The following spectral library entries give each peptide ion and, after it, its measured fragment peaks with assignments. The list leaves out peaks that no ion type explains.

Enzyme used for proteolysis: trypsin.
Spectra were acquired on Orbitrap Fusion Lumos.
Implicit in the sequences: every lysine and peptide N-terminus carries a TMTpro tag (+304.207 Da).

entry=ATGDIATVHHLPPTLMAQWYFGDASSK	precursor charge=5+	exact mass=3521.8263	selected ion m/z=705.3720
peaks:
#1 120.080 (25%) = F immonium
#2 136.075 (28%) = Y immonium
#3 159.091 (42%) = W immonium
#4 200.102 (5%) = int(AQ)
#5 205.097 (4%) = int(FG)
#6 269.679 (6%) = y2^2+
#7 278.149 (7%) = int(PPT-18)
#8 283.144 (8%) = int(YF-28)
#9 296.160 (5%) = int(PPT)
#10 305.213 (5%) = whole tag
#11 311.139 (4%) = int(YF)
#12 320.123 (14%) = int(FGD)
#13 322.154 (10%) = int(WY-28)
#14 331.144 (6%) = int(MAQ)
#15 350.149 (7%) = int(WY)
#16 376.251 (4%) = b1
#17 409.244 (9%) = int(LPPT)
#18 451.319 (63%) = y1
#19 474.267 (4%) = b11^3+
#20 483.185 (5%) = int(YFGD)
#21 499.268 (3%) = y7-18^2+
#22 538.351 (77%) = y2
#23 572.651 (14%) = b14^3+
#24 585.824 (21%) = b9^2+
#25 610.345 (25%) = b15^3+
#26 625.383 (64%) = y3
#27 649.346 (29%) = b4
#28 654.355 (60%) = b10^2+
#29 696.420 (17%) = y4
#30 710.895 (100%) = b11^2+
#31 720.391 (14%) = b18^3+
#32 720.724 (26%) = b18^3+ 13C
#33 811.448 (8%) = y5
#34 849.466 (19%) = b14-18^2+
#35 858.471 (13%) = b14^2+
#36 868.467 (20%) = y6
#37 906.007 (10%) = b15-18^2+
#38 906.510 (12%) = b15-18^2+ 13C
#39 915.014 (27%) = b15^2+
#40 915.515 (33%) = b15^2+ 13C
#41 934.515 (7%) = b7
#42 980.532 (13%) = b16^2+
#43 1016.052 (20%) = b17^2+
#44 1016.553 (31%) = b17^2+ 13C
#45 1033.583 (11%) = b8
#46 1080.081 (22%) = b18^2+
#47 1080.582 (36%) = b18^2+ 13C
#48 1160.591 (1%) = y8-18
#49 1170.642 (7%) = b9
#50 1178.601 (2%) = y8
#51 1307.704 (6%) = b10
#52 1392.792 (2%) = a11
#53 1420.783 (19%) = b11
ID confidence: confident, 98%

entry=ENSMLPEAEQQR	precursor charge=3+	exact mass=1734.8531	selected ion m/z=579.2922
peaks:
#1 305.214 (43%) = whole tag
#2 429.209 (21%) = y7^2+
#3 431.234 (7%) = y3
#4 434.255 (8%) = b1
#5 548.299 (15%) = b2
#6 607.338 (12%) = a3
#7 617.320 (20%) = b3-18
#8 631.314 (35%) = y5
#9 635.332 (68%) = b3
#10 738.378 (15%) = a4
#11 748.359 (7%) = b4-18
#12 760.357 (28%) = y6
#13 766.372 (56%) = b4
#14 840.386 (7%) = y7-17
#15 851.465 (6%) = a5
#16 857.409 (100%) = y7
#17 879.449 (12%) = b5
ID confidence: confident, 99%

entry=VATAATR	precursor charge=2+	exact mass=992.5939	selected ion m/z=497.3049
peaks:
#1 158.092 (25%) = y1-17
#2 175.119 (100%) = y1
#3 259.140 (44%) = y2-17
#4 276.167 (11%) = y2
#5 305.214 (13%) = whole tag
#6 330.177 (23%) = y3-17
#7 376.288 (21%) = a1
#8 404.283 (43%) = b1
#9 418.241 (17%) = y4
#10 475.320 (21%) = b2
#11 488.300 (13%) = prec-18^2+
#12 519.287 (23%) = y5
#13 558.355 (17%) = b3-18
#14 576.367 (41%) = b3
#15 590.325 (54%) = y6
#16 629.392 (13%) = b4-18
#17 647.405 (66%) = b4
#18 718.441 (58%) = b5
ID confidence: confident, 99%

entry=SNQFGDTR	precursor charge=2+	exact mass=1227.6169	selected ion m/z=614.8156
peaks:
#1 120.081 (3%) = F immonium
#2 175.119 (8%) = y1
#3 243.110 (1%) = int(NQ)
#4 258.155 (2%) = y2-18
#5 259.140 (5%) = y2-17
#6 276.166 (100%) = y2
#7 305.214 (3%) = whole tag
#8 373.184 (1%) = y3-18
#9 374.166 (1%) = y3-17
#10 392.245 (5%) = b1
#11 448.214 (2%) = y4
#12 506.288 (5%) = b2
#13 578.256 (2%) = y5-17
#14 595.280 (2%) = y5
#15 605.812 (3%) = prec-18^2+
#16 606.301 (2%) = prec-17^2+
#17 606.353 (2%) = a3
#18 634.347 (10%) = b3
#19 723.342 (2%) = y6
#20 753.419 (2%) = a4
#21 781.418 (5%) = b4
#22 820.355 (2%) = y7-17
#23 837.383 (2%) = y7
#24 838.437 (2%) = b5
#25 936.438 (2%) = b6-17
#26 953.464 (30%) = b6
ID confidence: confident, 99%